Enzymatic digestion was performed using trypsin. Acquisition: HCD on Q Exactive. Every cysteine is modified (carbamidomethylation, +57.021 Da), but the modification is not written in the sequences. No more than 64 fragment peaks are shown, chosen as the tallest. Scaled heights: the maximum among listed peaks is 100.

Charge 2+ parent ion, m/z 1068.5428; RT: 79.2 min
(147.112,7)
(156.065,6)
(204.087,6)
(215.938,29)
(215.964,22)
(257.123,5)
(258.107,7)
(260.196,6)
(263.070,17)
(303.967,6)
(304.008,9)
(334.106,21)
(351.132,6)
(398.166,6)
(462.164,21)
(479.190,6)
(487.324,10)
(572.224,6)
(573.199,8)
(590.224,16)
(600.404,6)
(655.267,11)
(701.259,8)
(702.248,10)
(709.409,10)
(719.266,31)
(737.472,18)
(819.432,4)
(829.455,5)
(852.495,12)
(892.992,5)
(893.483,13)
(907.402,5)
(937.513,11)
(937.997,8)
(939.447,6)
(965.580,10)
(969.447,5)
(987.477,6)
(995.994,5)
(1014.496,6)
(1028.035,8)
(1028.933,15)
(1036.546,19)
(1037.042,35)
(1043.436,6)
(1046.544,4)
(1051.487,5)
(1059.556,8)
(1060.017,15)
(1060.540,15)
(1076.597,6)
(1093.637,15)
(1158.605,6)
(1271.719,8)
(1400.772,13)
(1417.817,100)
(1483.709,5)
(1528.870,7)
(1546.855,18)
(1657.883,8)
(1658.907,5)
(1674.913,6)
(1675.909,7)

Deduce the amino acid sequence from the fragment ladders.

Precursor neutral mass is 2135.071 Da (m/z 1068.5428, charge state 2+).

y ladder, starting at 19.018 for water plus a proton, read from the C-terminus:
y1 147.112: +128.094 = K
y2 260.196: +113.084 = L/I
y4 487.324: +227.128 = a gap, perhaps A + R, or L/I + N, or Q + V
y5 600.404: +113.080 = L/I
y6 737.472: +137.068 = H
y7 852.495: +115.023 = D
y8 965.580: +113.085 = L/I
y9 1093.637: +128.057 = Q
y ion 1417.817: +324.180 = a gap, left open
y ion 1546.855: +129.038 = E
y ion 1674.913: +128.058 = Q
Delta mass, final y ion to intact peptide (MH+): 461.17 = a gap, left open

Reading from the N-terminal end, the b series starts at a proton (1.007):
b2 263.070: +262.063 = a gap, perhaps D + M(+15.99), or M + M
b3 334.106: +71.036 = A
b4 462.164: +128.058 = Q
b5 590.224: +128.060 = Q
b6 719.266: +129.042 = E
b ion 1043.436: +324.170 = a gap, left open

That gives <gap 262.063>AQQE<gap 324.170>QLDHL<gap 227.128>LK; these steps do not settle the rest. Any L could be I.

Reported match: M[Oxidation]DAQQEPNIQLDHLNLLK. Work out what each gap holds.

The gap of 262.063 is M[Oxidation]D, calculated 262.062.
The gap of 324.170 is PNI, calculated 324.180.
The gap of 227.128 is NL, calculated 227.127.
Whole peptide: calculated 2135.068 Da, measured 2135.071.

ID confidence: confident, 99%
Labelled peaks:
y12	1417.817
prec-CH4SO(2+) 13C	1037.042
b6	719.266
b3	334.106
b4	462.164
prec-CH4SO(2+)	1036.546
y13	1546.855
y6	737.472
b2	263.070
b5	590.224
prec-NH3(2+)	1060.017
y9	1093.637
y15-NH3(2+)	893.483
y12-NH3	1400.772
y7	852.495
b6-CH4SO	655.267
y16(2+)	937.513
y8	965.580
b6-NH3	702.248
y4	487.324
y12(2+)	709.409
b6-H2O	701.259
y14-NH3	1657.883
b5-NH3	573.199
y14 13C	1675.909
internal QE	258.107
y1	147.112
y5	600.404
y9-NH3	1076.597
y14	1674.913
y2	260.196
b9	1043.436
b4-CH4SO	398.166
internal QQ	257.123
y15-H2O(2+)	892.992
y14-NH3(2+)	829.455